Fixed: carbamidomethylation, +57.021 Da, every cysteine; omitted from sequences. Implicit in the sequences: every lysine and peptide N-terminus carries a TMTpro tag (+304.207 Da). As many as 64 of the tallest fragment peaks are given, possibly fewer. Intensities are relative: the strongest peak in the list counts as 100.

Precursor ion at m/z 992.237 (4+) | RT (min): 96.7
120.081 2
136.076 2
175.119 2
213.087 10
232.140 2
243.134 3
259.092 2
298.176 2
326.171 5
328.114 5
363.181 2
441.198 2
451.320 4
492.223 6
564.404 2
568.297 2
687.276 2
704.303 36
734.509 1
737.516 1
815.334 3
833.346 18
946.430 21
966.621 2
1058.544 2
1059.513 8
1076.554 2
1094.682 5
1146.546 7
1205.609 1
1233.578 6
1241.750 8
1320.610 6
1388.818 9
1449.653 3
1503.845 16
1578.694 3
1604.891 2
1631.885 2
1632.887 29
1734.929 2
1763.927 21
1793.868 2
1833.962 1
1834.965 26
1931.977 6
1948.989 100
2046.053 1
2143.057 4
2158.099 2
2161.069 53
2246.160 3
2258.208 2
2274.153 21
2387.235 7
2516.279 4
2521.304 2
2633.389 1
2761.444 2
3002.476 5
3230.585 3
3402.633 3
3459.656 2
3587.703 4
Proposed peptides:
- KTQQFFDEMADPDLLEESSSLLEPN(deam)EMGR (very strong, 98%)
Mods: deamidation on N25 | Bond coverage: 22 of 28 | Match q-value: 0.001 | From protein: V-type proton ATPase 116 kDa subunit a 1 (Atp6v0a1, P25286) | Residues: 134-162 | Organism: Rattus norvegicus | Measured neutral mass: 3964.919 Da | Stretches of unproven order: T2-Q3, D11-L15, P24-N25
Annotation: 120.08: F immonium; 175.12: y1; 213.09: internal-DP; 232.14: y2; 243.13: internal-LE; 259.09: internal-EE; 326.17: internal-PDL; 328.11: internal-DPD; 363.18: y3; 441.20: internal-DPDL; 492.22: y4; 568.30: internal-PDLLE; 687.28: y6-NH3; 704.30: y6; 737.52: b1; 815.33: y7-H2O; 833.35: y7; 946.43: y8; 966.62: b3; 1059.51: y9; 1094.68: b4; 1146.55: y10; 1233.58: y11; 1241.75: b5; 1320.61: y12; 1388.82: b6; 1449.65: y13; 1503.85: b7; 1578.69: y14; 1604.89: a8; 1632.89: b8; 1763.93: b9; 1793.87: b26-NH3(2+); 1834.97: b10; 1931.98: b11-H2O; 3002.48: b21-H2O

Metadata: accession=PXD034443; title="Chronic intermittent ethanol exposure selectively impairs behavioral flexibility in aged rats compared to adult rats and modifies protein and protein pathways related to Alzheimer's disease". Source species: Rattus norvegicus. Sample conditions: material: hippocampus; time: young adult (8 weeks old at start); tmt mix: ethanol gavage and water gavage rats; fraction: 18. The digesting enzyme was trypsin. These spectra were measured on Q Exactive HF.